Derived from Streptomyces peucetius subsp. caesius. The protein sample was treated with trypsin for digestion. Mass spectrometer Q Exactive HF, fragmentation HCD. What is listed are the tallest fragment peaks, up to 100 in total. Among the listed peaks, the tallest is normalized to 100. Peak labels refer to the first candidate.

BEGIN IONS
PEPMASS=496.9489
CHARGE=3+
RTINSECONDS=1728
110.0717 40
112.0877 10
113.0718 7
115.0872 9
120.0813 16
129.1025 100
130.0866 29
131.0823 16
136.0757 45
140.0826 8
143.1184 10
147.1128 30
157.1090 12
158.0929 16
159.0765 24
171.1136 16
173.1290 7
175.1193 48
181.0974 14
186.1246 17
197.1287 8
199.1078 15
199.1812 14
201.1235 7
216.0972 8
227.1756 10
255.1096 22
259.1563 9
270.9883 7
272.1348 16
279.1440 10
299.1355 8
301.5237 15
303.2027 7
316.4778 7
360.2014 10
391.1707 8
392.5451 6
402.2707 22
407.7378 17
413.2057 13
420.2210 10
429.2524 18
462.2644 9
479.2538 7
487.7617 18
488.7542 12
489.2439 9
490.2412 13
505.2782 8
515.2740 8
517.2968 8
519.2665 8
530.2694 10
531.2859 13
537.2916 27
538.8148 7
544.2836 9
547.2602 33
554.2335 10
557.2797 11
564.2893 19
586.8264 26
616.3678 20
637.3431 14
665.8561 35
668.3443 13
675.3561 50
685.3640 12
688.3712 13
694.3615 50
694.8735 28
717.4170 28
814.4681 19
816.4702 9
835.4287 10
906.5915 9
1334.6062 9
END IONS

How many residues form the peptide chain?
Peptide length = 14 residues.

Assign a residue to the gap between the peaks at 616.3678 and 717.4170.
The residue matching the gap of 101.0492 is threonine (T), residue mass 101.0477.

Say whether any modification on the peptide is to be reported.
The answer is no.

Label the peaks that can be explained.
112.0877: immonium R-NH3
120.0813: immonium F
129.1025: y1-H2O
130.0866: y1-NH3
147.1128: y1
255.1096: b2-NH3
259.1563: y5++
272.1348: b2
303.2027: y3
402.2707: y4
407.7378: y8++
413.2057: PTVD internal
490.2412: b4
517.2968: y5
519.2665: a5
544.2836: b10++
547.2602: b5
616.3678: y6
675.3561: b6
717.4170: y7
814.4681: y8

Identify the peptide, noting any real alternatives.
DRFAGKPTVDVGVK, probable

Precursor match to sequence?
With a calculated m/z of 496.9438, the error comes to +10.2 ppm.

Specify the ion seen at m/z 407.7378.
The ion observed at m/z 407.7378 is y8++. It represents the last 8 residues (PTVDVGVK), charge 2+.

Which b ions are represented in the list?
b2, b4, b5, b6 and b10.

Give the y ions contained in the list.
y1, y3, y4, y5, y6, y7 and y8.